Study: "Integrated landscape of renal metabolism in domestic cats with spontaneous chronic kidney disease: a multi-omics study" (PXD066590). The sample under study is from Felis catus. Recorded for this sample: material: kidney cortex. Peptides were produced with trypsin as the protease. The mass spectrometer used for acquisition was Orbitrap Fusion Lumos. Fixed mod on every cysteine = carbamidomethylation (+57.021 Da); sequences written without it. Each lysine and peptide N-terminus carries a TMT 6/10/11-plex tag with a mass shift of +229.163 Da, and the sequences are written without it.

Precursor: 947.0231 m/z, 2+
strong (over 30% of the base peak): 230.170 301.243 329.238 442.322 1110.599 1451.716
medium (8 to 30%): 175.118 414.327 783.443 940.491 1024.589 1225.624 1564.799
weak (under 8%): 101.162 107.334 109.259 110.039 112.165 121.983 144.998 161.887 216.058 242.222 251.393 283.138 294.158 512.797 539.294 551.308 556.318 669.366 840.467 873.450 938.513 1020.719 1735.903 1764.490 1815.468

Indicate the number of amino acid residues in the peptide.
16 residues in total.

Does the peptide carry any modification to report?
No, nothing to report.

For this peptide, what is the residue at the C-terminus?
Arginine, R.

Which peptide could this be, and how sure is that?
1. VIPEDGLAAQNPANVR, high, 99%

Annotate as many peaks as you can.
y14 (1451.72), b1 (329.24), y11 (1110.60), b2 (442.32), a1 (301.24), whole tag (230.17), b5 (783.44), a2 (414.33), y12 (1225.62), y15 (1564.80), y9 (940.49), y1 (175.12), b8 (1024.59), y5 (556.32), b6 (840.47), y5-NH3 (539.29), precursor-NH3++ (938.51), internal-NPA (283.14)